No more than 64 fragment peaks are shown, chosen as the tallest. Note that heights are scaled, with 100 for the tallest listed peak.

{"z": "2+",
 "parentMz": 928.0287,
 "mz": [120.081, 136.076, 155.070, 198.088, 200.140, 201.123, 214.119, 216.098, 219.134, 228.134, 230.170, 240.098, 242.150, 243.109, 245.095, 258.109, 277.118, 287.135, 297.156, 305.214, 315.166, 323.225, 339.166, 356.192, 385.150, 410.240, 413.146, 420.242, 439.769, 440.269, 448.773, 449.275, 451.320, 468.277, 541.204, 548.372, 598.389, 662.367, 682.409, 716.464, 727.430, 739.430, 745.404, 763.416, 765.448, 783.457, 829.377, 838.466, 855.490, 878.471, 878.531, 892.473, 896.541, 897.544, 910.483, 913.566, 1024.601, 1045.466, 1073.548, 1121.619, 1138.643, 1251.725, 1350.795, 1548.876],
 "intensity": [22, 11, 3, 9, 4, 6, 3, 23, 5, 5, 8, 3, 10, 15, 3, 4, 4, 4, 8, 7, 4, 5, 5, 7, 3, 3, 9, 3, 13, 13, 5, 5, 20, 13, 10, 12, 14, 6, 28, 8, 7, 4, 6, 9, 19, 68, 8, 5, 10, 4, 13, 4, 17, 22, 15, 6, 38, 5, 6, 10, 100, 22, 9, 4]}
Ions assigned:
mz,ion
1138.643,b7
783.457,b4
1024.601,b6
682.409,b3
216.098,int NT
1251.725,b8
765.448,b4-H2O
896.541,b5
243.109,int QN
878.531,b5-H2O
468.277,b1
136.076,imm. Y
242.150,int LQ
1121.619,b7-NH3
1350.795,b9
198.088,int NT-H2O
297.156,int VNT-H2O
356.192,int LQN
305.214,intact tag
201.123,y2-H2O
228.134,int NI
219.134,y2
200.140,int NI-CO
315.166,int VNT
287.135,int NTA
214.119,int VN
Peptide: [+304.2071]-YTLTLQNIVNTASL, probability 0.99
PTMs: a TMTpro tag on the N-terminus
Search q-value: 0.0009
Protein: Titin (TTN, A0A9F5I8Y1)
Protein positions: 25547-25560
Peptide ends: one end was not made by the enzyme

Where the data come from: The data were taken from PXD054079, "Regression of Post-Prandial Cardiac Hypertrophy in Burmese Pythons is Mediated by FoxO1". This one is from Python bivittatus. Sample details: material: heart ventricle tissue; mixed: pooled feeding timepoints (TMT multiplex). Protease for the digest: trypsin. Acquisition instrument: Q Exactive HF-X. Fragment m/z values are singly charged equivalents where a charge could be assigned, and as recorded otherwise.